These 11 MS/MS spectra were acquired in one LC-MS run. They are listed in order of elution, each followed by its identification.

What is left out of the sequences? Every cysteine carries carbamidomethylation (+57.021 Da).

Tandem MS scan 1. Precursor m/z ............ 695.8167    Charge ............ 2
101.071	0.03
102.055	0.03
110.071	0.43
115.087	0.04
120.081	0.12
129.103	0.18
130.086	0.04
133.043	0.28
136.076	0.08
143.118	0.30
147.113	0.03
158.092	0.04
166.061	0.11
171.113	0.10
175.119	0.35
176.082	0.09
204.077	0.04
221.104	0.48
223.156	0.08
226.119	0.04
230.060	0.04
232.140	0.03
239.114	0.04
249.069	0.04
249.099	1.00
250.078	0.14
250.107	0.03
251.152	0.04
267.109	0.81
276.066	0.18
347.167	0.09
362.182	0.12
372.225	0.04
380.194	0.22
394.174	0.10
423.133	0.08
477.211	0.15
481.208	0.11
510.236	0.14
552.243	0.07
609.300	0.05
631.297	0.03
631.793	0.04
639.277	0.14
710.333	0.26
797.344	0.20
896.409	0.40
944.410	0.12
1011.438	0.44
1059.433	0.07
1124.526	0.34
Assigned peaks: y1 +R at 175.119, y3 +GD at 347.167, y4 +Y at 510.236, y5 +V at 609.300, y8 +GET at 896.409, y9 +D at 1011.438, y10 +L at 1124.526, y11^2+ +H at 631.297, b2 +EH at 267.109, b3 +L at 380.194, b5 +DG at 552.243, y1-NH3 at 158.092, b2-H2O at 249.099, b3-H2O at 362.182, b4-H2O at 477.211, a1 at 102.055, a2 at 239.114, int. HL-CO at 223.156, int. HL at 251.152, imm H at 110.071, imm Y at 136.076, y11^2+ isotope at 631.793
Leading candidate: EHLDGETVYGDR
ID confidence: firm, 99%

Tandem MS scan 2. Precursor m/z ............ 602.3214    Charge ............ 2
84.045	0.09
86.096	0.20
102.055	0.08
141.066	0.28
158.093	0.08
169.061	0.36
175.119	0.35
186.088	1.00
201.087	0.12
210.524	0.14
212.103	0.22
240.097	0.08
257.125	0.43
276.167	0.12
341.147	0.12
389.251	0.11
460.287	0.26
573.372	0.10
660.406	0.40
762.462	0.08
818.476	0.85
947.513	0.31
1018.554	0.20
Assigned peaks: y1 +R at 175.119, y2 +T at 276.167, y3 +I at 389.251, y4 +A at 460.287, y5 +L at 573.372, y6 +S at 660.406, y8 +GT at 818.476, y9 +E at 947.513, y10 +A at 1018.554, b2 +AN at 186.088, b3 +A at 257.125, b2-NH3 at 169.061, b3-NH3 at 240.097, a2 at 158.093, int. AE at 201.087, imm E-H2O at 84.045, imm L/I at 86.096, imm E at 102.055
Leading candidate: ANAEGTSLAITR
ID confidence: firm, 99%

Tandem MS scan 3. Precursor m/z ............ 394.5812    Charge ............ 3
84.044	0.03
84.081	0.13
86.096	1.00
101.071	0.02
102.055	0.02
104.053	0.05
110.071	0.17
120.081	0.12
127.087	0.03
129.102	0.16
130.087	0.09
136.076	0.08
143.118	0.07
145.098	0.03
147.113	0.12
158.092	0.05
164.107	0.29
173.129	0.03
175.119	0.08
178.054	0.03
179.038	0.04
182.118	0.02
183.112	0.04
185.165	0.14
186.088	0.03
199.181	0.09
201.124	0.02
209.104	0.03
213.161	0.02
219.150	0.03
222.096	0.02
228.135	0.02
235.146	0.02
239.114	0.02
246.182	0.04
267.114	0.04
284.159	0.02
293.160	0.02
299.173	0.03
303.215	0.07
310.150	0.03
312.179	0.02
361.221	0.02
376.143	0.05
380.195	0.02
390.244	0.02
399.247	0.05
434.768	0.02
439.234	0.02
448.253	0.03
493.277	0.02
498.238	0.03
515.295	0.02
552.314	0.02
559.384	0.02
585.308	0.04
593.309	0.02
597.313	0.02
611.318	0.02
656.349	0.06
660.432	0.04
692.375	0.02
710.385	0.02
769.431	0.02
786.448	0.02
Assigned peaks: y1 +K at 147.113, y2 +V at 246.182, y5 +SLI at 559.384, y6 +T at 660.432, y7^2+ +H at 399.247, y8^2+ +A at 434.768, b2 +IV at 213.161, b6^2+ at 312.179, b7 +S at 710.385, y1-H2O at 129.102, y1-NH3 at 130.087, y7-H2O^2+ at 390.244, b7-H2O at 692.375, a2 at 185.165, int. VT-CO at 173.129, int. VT-H2O at 183.112, int. VT at 201.124, int. AH at 209.104, int. HT at 239.114, int. TAH at 310.150, int. HTSL at 439.234, imm K-NH3 at 84.081, imm L/I at 86.096, imm H at 110.071
Leading candidate: IVTAHTSLIVK
ID confidence: firm, 99%

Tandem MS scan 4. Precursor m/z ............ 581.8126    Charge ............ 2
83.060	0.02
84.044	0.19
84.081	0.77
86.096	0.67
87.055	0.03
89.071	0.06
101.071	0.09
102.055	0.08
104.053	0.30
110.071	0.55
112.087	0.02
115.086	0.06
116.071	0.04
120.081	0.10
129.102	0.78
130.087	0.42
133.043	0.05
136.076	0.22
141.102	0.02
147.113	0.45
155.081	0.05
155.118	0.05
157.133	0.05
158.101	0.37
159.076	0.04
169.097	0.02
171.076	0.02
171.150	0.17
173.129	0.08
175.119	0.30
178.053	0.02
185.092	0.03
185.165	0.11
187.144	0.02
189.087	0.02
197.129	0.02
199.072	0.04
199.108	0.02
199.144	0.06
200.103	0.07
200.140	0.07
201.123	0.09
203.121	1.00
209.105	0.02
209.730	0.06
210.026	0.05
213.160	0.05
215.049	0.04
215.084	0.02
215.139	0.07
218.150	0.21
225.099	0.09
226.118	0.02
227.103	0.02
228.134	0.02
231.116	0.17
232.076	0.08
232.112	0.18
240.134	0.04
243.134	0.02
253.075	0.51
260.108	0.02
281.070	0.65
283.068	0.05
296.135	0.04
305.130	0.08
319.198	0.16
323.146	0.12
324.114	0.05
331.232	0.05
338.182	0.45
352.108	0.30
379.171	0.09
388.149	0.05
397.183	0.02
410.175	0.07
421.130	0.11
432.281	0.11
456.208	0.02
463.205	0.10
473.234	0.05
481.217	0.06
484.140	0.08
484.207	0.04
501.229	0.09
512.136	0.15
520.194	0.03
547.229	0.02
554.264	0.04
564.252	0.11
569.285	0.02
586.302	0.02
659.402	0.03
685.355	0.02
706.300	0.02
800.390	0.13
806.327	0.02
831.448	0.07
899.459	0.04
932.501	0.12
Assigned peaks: y1 +K at 147.113, y2 +A at 218.150, y3 +T at 319.198, y4 +I at 432.281, y6 +NI at 659.402, y8 +GD at 831.448, y9 +T at 932.501, b2 +MV at 231.116, y1-H2O at 129.102, y1-NH3 at 130.087, y2-H2O at 200.140, y2-NH3 at 201.123, a2 at 203.121, int. TGDN at 388.149, imm K-NH3 at 84.081, imm L/I at 86.096, imm N at 87.055, imm M at 104.053
Leading candidate: MVTGDNIITAK
ID confidence: firm, 99%

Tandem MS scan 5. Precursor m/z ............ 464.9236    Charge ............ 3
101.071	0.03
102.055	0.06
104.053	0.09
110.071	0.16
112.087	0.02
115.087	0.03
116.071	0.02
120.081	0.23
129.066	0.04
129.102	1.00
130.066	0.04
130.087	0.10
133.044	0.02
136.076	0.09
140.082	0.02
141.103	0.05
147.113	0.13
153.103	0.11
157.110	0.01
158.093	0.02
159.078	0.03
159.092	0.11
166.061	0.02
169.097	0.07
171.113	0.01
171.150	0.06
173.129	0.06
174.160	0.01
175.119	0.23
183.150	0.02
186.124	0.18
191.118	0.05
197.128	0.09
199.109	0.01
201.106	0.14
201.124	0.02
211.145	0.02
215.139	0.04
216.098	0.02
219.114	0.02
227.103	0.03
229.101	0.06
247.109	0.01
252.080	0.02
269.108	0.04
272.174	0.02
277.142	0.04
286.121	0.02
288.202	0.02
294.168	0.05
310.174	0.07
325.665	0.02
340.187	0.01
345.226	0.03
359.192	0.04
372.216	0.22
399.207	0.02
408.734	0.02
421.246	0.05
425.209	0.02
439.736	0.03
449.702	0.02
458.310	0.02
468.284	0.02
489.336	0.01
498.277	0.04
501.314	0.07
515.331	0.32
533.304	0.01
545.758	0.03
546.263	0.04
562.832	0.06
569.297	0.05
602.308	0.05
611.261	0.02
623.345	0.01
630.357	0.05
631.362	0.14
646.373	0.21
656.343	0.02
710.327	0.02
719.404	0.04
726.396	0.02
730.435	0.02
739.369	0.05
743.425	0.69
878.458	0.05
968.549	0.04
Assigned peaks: y1 +R at 175.119, y2 +L at 288.202, y4 +NV at 501.314, y5 +E at 630.357, y8 +PQL at 968.549, y9^2+ +R at 562.832, y10^2+ +H at 631.362, y10^3+ at 421.246, b2 +MH at 269.108, b3 +R at 425.209, b5^2+ +PQ at 325.665, y1-H2O at 157.110, y1-NH3 at 158.093, imm Q at 101.071, imm E at 102.055, imm M at 104.053, imm H at 110.071, imm R-NH3 at 112.087
Leading candidate: MHRPQLENVLR
ID confidence: good, 90%

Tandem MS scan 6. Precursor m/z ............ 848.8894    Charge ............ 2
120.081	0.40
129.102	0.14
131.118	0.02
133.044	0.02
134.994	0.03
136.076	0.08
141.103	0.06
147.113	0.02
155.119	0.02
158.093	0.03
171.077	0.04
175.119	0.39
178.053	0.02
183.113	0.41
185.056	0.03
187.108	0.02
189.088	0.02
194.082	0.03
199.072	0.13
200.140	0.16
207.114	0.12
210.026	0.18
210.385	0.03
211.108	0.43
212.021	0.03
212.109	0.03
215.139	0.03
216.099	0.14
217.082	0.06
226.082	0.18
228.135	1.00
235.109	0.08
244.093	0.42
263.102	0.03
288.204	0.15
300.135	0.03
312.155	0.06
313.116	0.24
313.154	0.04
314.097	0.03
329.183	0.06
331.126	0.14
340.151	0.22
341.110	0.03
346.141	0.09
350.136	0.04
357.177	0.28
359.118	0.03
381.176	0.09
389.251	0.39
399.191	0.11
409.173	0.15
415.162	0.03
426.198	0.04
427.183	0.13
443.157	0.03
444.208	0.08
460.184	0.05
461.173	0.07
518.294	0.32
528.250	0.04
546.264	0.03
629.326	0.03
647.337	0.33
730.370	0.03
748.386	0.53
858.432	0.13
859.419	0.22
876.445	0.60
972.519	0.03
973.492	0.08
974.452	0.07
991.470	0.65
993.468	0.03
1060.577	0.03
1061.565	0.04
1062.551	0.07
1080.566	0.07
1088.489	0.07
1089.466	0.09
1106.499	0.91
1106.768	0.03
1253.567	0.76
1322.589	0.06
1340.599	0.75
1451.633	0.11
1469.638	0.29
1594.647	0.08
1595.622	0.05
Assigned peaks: y1 +R at 175.119, y2 +L at 288.204, y3 +T at 389.251, y4 +E at 518.294, y5 +E at 647.337, y6 +T at 748.386, y7 +Q at 876.445, y8 +D at 991.470, y9 +D at 1106.499, y10 +F at 1253.567, y11 +S at 1340.599, y12 +E at 1469.638, b2 +LN at 228.135, b3 +E at 357.177, b4 +S at 444.208, y1-NH3 at 158.093, y5-H2O at 629.326, y6-H2O at 730.370, y7-H2O at 858.432, y7-NH3 at 859.419, y8-NH3 at 974.452, y9-H2O at 1088.489, y9-NH3 at 1089.466, y11-H2O at 1322.589, y12-H2O at 1451.633, b2-NH3 at 211.108, b3-NH3 at 340.151, b4-H2O at 426.198, b4-NH3 at 427.183, a2 at 200.140, a3 at 329.183, int. ES-CO at 189.088, int. ES-H2O at 199.072, int. SF-CO at 207.114, int. TL at 215.139, int. NE-CO at 216.099, int. ES at 217.082, int. NE-H2O at 226.082, int. SF at 235.109, int. NE at 244.093, int. FD at 263.102, int. NES-H2O at 313.116, int. NES at 331.126, int. SFD at 350.136, int. DDQ at 359.118, imm F at 120.081, b2-NH3 isotope at 212.109
Leading candidate: LNESFDDQTEETLR
ID confidence: firm, 99%

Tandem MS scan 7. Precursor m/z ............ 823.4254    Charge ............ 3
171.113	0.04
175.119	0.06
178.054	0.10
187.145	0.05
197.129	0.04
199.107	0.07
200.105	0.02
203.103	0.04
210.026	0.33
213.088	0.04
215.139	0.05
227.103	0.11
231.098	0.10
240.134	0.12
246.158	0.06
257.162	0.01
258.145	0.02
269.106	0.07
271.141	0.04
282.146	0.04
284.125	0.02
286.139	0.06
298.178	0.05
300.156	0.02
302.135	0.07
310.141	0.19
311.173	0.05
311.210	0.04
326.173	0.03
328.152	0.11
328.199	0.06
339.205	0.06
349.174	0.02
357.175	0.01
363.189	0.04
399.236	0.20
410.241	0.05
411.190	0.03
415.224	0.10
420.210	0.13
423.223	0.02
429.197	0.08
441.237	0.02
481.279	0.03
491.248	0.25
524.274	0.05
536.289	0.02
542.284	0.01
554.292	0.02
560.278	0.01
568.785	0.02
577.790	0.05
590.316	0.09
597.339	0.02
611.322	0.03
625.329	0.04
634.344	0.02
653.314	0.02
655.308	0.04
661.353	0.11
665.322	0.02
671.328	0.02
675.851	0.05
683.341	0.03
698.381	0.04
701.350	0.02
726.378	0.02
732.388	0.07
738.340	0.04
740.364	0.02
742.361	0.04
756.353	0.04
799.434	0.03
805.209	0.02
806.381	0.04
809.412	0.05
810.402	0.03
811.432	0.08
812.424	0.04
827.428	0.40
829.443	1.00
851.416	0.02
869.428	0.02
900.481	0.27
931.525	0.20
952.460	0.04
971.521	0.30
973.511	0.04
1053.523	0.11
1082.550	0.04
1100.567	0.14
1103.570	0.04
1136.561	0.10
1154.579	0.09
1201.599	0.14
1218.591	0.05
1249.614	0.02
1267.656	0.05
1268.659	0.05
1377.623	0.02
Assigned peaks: y3 +SEK at 363.189, y4 +G at 420.210, y5 +A at 491.248, y6 +V at 590.316, y7 +A at 661.353, y8 +A at 732.388, y9 +P at 829.443, y9^2+ at 415.224, y10 +A at 900.481, y11 +A at 971.521, y12 +E at 1100.567, y13 +T at 1201.599, b3 +KAG at 257.162, b4 +A at 328.199, b5 +A at 399.236, b7 +PT at 597.339, b8 +T at 698.381, b9 +E at 827.428, b11 +PE at 1053.523, b12 +T at 1154.579, b12^2+ at 577.790, b13 +L at 1267.656, y2-H2O at 258.145, y9-H2O at 811.432, y9-NH3 at 812.424, y12-H2O at 1082.550, b3-NH3 at 240.134, b4-NH3 at 311.173, b9-H2O at 809.412, b9-NH3 at 810.402, b12-H2O at 1136.561, b12-H2O^2+ at 568.785, b13-H2O^2+ at 625.329, b14-H2O^2+ at 675.851, a9 at 799.434, int. AV at 171.113, int. TL-CO at 187.145, int. TL-H2O at 197.129, int. PT at 199.107, int. AGA at 200.105, int. TT at 203.103, int. TE-H2O at 213.088, int. TL at 215.139, int. EP at 227.103, int. TE at 231.098, int. AGAA at 271.141, int. PTT-H2O at 282.146, int. TEA-H2O at 284.125, int. PTT at 300.156, int. TEA at 302.135, int. TEP-H2O at 310.141, int. TEP at 328.152, int. PAAV at 339.205, int. PAAVA at 410.241, int. PTTE at 429.197, int. PETL at 441.237, int. PETLT at 542.284, int. PETLTE at 671.328, b13 isotope at 1268.659
Leading candidate: KAGAAPTTEPETLTEAAPAAVAGSEK
ID confidence: firm, 99%

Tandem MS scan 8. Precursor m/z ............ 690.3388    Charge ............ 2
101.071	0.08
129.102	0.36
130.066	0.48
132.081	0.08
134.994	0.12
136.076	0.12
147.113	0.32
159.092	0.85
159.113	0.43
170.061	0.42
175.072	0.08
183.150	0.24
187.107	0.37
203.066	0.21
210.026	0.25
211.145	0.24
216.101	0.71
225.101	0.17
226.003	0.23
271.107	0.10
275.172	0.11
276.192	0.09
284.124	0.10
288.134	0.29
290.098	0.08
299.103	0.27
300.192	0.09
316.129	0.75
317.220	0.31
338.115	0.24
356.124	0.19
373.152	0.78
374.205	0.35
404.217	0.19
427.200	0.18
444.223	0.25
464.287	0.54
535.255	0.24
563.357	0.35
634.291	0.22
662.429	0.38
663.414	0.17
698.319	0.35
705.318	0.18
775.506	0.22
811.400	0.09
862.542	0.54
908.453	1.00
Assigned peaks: y1 +K at 147.113, y3 +AG at 275.172, y4 +E at 404.217, y5 +M at 535.255, y6 +Y at 698.319, y7 +I at 811.400, y8 +P at 908.453, b2 +WE at 316.129, b3 +G at 373.152, y1-H2O at 129.102, y2-NH3 at 187.107, a2 at 288.134, int. PIY at 374.205, int. PIYME at 634.291, imm Y at 136.076, imm W at 159.092
Leading candidate: WEGVPIYMEAGK
ID confidence: firm, 99%
Probable co-eluting peptide: VSDSQSIVVFGLK [z=2] - y3 at 317.220, y4 at 464.287, y5 at 563.357, y6 at 662.429, y7 at 775.506, y8 at 862.542

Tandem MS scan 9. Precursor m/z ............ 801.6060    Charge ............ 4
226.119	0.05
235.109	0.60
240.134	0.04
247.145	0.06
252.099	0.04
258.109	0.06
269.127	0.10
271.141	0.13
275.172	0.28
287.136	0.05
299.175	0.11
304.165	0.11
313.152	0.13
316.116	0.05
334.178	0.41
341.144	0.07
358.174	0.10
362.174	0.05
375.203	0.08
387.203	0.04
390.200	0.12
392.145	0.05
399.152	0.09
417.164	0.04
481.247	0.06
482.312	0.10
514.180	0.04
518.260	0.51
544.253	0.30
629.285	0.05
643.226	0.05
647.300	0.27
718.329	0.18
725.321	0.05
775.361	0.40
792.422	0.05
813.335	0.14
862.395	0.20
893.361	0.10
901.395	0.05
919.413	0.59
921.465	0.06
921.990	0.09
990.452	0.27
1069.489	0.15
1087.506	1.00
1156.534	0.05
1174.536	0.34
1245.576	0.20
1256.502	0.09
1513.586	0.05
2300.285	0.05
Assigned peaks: y3 +GAK at 275.172, y4 +D at 390.200, y6 +GA at 518.260, y7 +E at 647.300, y8 +A at 718.329, y9 +G at 775.361, y10 +S at 862.395, y11 +G at 919.413, y12 +A at 990.452, y13 +P at 1087.506, y13^2+ at 544.253, y14 +S at 1174.536, y15 +A at 1245.576, b2 +SF at 235.109, b3 +V at 334.178, b4 +F at 481.247, b6 +DE at 725.321, b11 at 1256.502, b14 +AEG at 1513.586, y7-H2O at 629.285, y11-H2O at 901.395, y13-H2O at 1069.489, y14-H2O at 1156.534, b8-H2O at 893.361, int. PAG at 226.119, int. FV at 247.145, int. AEG at 258.109, int. QAS-H2O at 269.127, int. AQA at 271.141, int. QAS at 287.136, int. VAQ at 299.175, int. GFV at 304.165, int. SPAG at 313.152, int. EGE at 316.116, int. AQAS at 358.174, int. VFD at 362.174, int. GFVA at 375.203, int. FDE at 392.145, int. GEET at 417.164
Leading candidate: SFVFDEGEETDAEGFVAQASPAGSGAEGADGAK
ID confidence: firm, 99%

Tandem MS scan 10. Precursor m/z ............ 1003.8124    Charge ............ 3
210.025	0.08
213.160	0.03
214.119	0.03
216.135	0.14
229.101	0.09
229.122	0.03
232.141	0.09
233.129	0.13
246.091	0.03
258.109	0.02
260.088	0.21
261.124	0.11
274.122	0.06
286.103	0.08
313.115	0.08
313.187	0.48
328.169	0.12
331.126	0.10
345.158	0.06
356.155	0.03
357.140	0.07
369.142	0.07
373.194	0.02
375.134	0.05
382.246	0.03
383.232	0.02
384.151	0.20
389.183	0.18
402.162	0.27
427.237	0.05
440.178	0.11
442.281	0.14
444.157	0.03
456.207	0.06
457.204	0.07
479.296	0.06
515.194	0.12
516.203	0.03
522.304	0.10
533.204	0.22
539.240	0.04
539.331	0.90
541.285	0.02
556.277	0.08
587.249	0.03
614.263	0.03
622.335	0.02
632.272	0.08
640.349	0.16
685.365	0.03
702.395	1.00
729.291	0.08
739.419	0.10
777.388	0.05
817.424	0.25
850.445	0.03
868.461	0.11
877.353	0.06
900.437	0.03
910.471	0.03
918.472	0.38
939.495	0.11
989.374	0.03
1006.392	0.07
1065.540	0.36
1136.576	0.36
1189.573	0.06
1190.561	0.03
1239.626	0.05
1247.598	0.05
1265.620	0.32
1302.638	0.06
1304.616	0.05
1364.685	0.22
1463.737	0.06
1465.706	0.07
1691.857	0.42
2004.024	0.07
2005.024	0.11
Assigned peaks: y2 +GR at 232.141, y4 +PL at 442.281, y5 +P at 539.331, y6 +Y at 702.395, y7 +D at 817.424, y8 +T at 918.472, y9 +F at 1065.540, y10 +A at 1136.576, y11 +E at 1265.620, y12 +V at 1364.685, y15 +PMV at 1691.857, y16^2+ +K at 910.471, y18 +PS at 2004.024, y21^2+ +NME at 1189.573, b3 +SGD at 260.088, b4 +A at 331.126, b5 +A at 402.162, b6 +M at 533.204, b7 +V at 632.272, b9 +NM at 877.353, b10 +E at 1006.392, y5-NH3 at 522.304, y6-NH3 at 685.365, y11-H2O at 1247.598, b4-H2O at 313.115, b5-H2O at 384.151, b6-H2O at 515.194, b7-H2O at 614.263, b8-NH3 at 729.291, b10-NH3 at 989.374, int. VN at 214.119, int. SK at 216.135, int. PM at 229.101, int. YP-CO at 233.129, int. NM at 246.091, int. DAA at 258.109, int. YP at 261.124, int. AAM at 274.122, int. PSK at 313.187, int. PMV at 328.169, int. MVN at 345.158, int. AAMV at 373.194, int. NME at 375.134, int. PMVV at 427.237, int. PSKPM at 541.285, int. PMVVE at 556.277, int. PSKPMV at 640.349, y18 isotope at 2005.024
Leading candidate: SGDAAMVNMEPSKPMVVEAFTDYPPLGR
ID confidence: firm, 99%

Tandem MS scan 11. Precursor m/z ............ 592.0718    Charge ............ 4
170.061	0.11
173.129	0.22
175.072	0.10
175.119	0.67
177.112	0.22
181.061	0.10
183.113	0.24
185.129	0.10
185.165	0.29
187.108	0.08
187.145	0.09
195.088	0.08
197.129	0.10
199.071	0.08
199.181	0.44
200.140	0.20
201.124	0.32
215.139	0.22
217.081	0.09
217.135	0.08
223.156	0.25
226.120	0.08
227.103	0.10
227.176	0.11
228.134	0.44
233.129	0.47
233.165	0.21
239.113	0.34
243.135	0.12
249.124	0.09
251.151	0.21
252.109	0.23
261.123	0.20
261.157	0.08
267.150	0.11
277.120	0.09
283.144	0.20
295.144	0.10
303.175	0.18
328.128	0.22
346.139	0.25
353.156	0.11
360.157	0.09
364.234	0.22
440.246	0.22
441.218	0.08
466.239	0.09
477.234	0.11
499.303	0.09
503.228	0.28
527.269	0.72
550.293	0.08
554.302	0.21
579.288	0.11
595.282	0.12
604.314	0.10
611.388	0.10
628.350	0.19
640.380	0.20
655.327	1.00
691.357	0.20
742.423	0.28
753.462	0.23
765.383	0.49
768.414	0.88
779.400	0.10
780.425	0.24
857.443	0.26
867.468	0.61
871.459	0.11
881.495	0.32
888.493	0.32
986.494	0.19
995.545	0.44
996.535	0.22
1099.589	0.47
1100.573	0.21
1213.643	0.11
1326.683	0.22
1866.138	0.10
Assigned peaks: y1 +R at 175.119, y2 +Q at 303.175, y4 +SH at 527.269, y5 +Q at 655.327, y6 +L at 768.414, y7 +L at 881.495, y8 +N at 995.545, int. QSH at 353.156, int. PFD at 360.157, int. LQSH at 466.239
Leading candidate: SALDLRLPFDELNLLQSHQR
ID confidence: good, 90%

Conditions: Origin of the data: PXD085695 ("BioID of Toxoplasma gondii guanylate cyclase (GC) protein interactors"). Sample origin: Toxoplasma gondii RH. The sample: strain: RH; material: tachyzoites (purified from human foreskin fibroblasts); treatment: biotin 160 µM; time: 18 h; medium: D10 medium on human foreskin fibroblasts; extract: streptavidin pull-down of biotinylated proteins, on-bead trypsin digest. Protein digestion was performed with trypsin. The spectra were recorded on Q Exactive.